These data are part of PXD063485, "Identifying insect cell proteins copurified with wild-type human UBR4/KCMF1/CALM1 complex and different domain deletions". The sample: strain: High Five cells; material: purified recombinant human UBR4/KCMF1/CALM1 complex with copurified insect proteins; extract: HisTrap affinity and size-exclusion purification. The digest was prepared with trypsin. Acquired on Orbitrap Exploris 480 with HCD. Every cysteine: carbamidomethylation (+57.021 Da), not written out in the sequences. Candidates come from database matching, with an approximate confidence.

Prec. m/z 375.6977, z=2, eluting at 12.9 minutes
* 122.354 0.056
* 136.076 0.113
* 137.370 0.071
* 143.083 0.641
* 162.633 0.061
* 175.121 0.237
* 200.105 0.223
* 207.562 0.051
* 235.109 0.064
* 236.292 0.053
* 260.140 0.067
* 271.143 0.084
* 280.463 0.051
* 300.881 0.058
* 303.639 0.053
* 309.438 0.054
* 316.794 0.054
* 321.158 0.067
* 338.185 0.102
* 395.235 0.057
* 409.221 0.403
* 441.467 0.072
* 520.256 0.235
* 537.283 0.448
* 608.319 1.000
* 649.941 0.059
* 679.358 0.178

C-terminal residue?
R, arginine.

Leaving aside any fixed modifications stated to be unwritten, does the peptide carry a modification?
Nope.

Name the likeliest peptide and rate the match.
AAAQAYR
Confidence: 0.99

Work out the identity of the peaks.
136.076 [immonium Y], 143.083 [b2], 175.121 [y1], 200.105 [int(AQ)], 235.109 [int(AY)], 271.143 [int(AAQ)], 321.158 [y2-NH3], 338.185 [y2], 409.221 [y3], 520.256 [y4-NH3], 537.283 [y4], 608.319 [y5], 679.358 [y6]

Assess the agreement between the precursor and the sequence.
The calculated m/z is 375.6983, so the error is -1.6 ppm.